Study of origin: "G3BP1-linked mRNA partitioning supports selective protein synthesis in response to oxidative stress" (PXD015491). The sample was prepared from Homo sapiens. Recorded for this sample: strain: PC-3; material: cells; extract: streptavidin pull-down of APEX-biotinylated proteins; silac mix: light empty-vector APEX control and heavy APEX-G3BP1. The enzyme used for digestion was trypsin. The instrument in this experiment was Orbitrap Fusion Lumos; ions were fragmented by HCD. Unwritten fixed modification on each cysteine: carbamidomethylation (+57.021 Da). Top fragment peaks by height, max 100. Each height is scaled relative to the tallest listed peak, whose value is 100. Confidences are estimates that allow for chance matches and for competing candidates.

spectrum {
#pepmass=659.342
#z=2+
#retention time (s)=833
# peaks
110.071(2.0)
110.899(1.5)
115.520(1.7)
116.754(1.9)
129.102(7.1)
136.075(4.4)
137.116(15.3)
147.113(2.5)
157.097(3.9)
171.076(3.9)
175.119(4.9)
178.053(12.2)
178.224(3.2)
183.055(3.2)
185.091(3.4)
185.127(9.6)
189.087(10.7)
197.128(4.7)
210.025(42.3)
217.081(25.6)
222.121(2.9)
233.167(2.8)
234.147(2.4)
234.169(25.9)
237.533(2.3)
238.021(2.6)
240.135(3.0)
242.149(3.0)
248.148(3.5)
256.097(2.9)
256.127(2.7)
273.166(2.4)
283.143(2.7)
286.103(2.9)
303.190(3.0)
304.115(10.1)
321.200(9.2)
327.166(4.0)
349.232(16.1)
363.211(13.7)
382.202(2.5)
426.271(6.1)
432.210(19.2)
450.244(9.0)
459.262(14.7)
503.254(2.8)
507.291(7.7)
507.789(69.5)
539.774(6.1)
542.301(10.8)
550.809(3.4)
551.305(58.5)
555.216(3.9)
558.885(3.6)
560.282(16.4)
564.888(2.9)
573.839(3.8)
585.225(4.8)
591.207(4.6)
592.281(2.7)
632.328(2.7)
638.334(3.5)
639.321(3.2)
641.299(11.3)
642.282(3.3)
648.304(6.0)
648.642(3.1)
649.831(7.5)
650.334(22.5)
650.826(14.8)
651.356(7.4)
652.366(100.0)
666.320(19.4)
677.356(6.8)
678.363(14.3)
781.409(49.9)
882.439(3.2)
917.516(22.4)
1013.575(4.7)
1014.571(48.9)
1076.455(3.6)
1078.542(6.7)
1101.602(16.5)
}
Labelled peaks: 185.127: y1 +R(+10), 426.271: y3 +QL, 652.366: y5 +PE, 781.409: y6 +E, 917.516: y7 +K(+8), 459.262: y7^2+, 1014.571: y8 +P, 507.789: y8^2+, 1101.602: y9 +S, 551.305: y9^2+, 217.081: b2 +SE, 304.115: b3 +S, 666.320: b6 +PK(+8)E, 382.202: y6-18^2+, 542.301: y9-18^2+, 286.103: b3-18, 648.304: b6-18, 189.087: a2, 650.334: prec-18^2+, 650.826: prec-17^2+, 157.097: internal SP-28, 185.091: internal SP, 234.169: internal PK(+8), 242.149: internal QL, 303.190: internal SPK(+8)-18, 321.200: internal SPK(+8), 363.211: internal PK(+8)E, 450.244: internal ESPK(+8)
Assignment: SESPK(+8)EPEQLR(+10)
P(correct): 99%
Modified residues: a heavy SILAC label on K5 and a heavy SILAC label on R11; Calculated mass: 1316.6691 Da; Intensity explained: 65%; Bond coverage: 7 of 10; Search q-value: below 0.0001